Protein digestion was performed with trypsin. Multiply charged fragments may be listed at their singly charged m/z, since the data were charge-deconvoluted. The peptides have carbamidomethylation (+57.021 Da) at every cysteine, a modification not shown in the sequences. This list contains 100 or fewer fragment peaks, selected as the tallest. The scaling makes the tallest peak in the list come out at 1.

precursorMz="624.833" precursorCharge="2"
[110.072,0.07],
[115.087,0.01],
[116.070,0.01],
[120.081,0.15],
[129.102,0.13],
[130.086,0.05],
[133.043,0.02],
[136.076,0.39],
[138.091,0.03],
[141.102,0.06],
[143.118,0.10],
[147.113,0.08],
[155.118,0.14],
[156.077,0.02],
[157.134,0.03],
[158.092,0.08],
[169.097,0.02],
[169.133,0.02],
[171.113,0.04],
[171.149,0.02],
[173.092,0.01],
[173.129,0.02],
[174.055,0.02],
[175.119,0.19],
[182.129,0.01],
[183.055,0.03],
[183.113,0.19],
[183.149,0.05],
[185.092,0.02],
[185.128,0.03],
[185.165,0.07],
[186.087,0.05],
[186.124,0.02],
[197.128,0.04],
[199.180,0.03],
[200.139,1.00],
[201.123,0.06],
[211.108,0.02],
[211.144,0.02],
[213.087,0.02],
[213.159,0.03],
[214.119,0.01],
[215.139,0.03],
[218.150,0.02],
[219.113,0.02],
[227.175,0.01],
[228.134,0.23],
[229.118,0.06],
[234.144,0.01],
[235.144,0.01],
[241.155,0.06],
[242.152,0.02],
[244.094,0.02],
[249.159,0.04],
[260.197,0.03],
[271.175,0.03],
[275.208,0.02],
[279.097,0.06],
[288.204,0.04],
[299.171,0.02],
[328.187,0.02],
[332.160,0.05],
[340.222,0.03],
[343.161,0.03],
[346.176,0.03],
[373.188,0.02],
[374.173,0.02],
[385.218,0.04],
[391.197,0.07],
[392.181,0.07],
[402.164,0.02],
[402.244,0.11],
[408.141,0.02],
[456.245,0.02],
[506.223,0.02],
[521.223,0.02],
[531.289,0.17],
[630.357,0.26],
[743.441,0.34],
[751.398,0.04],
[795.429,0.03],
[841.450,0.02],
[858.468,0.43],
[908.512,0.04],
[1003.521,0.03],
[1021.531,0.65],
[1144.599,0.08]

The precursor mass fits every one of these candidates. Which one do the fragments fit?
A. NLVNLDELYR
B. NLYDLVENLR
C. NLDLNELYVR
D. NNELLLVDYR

Option: B; peptide: NLYDLVENLR. Ion matches (b and y): 3 for A, 11 for B, 5 for C and 1 for D.

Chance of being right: 0.99
Marked peaks:
  175.119 y(1)
  288.204 y(2)
  402.244 y(3)
  531.289 y(4)
  630.357 y(5)
  743.441 y(6)
  858.468 y(7)
  1021.531 y(8)
  228.134 b(2)
  391.197 b(3)
  506.223 b(4)
  158.092 y(1)-NH3
  271.175 y(2)-NH3
  385.218 y(3)-NH3
  1003.521 y(8)-H2O
  211.108 b(2)-NH3
  373.188 b(3)-H2O
  374.173 b(3)-NH3
  200.139 a(2)
  185.165 int. LV-CO
  201.123 int. DL-CO
  213.159 int. LV
  229.118 int. DL
  244.094 int. EN
  279.097 int. YD
  328.187 int. DLV
  343.161 int. VEN
  392.181 int. LYD
  456.245 int. LVEN
  136.076 imm Y